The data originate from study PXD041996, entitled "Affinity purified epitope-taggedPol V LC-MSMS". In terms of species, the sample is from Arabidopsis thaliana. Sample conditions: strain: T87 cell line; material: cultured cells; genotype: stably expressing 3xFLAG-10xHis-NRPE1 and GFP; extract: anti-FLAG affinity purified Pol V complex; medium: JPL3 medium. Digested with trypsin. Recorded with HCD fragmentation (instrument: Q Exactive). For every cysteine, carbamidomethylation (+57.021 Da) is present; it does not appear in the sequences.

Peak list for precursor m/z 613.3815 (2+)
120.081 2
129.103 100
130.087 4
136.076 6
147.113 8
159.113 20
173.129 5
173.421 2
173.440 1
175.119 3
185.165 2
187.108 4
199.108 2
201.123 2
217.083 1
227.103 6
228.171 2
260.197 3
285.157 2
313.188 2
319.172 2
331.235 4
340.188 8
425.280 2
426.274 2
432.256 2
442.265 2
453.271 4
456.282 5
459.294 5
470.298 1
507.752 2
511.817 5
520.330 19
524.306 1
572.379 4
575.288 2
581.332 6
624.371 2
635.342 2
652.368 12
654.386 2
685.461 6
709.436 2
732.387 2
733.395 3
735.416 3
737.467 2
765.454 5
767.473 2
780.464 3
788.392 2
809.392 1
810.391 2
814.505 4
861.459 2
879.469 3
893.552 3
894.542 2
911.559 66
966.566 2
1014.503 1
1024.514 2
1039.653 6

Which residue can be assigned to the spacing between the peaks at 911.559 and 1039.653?
The gap equals 128.094 and corresponds to lysine (K), which has a residue mass of 128.095.

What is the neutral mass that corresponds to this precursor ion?
Applying (m/z − 1.00728) × 2 yields 1224.748 Da.

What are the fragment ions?
129.10 = y1-H2O, 130.09 = y1-NH3, 147.11 = y1, 159.11 = a2, 187.11 = b2, 199.11 = internal PE-CO, 227.10 = internal PE, 228.17 = internal VK, 260.20 = y2, 313.19 = internal LQA, 331.24 = y3, 340.19 = internal PEL, 426.27 = internal LLQA, 442.27 = y4-NH3, 453.27 = internal PELL, 456.28 = y8^2, 459.29 = y4, 511.82 = y9-NH3^2, 520.33 = y9^2, 572.38 = y5, 581.33 = internal PELLQ, 652.37 = internal PELLQA, 654.39 = b6, 685.46 = y6, 767.47 = b7, 814.51 = y7, 893.55 = y8-H2O, 911.56 = y8, 966.57 = b9, 1039.65 = y9

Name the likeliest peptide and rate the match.
- SVKPELLQALK | 99%

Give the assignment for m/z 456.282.
The ion observed at m/z 456.282 is y8^2. It represents the last 8 residues (PELLQALK), charge 2+.

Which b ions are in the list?
b2, b6, b7 and b9.

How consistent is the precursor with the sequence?
By calculation the m/z is 613.3794, which means an error of +3.5 ppm.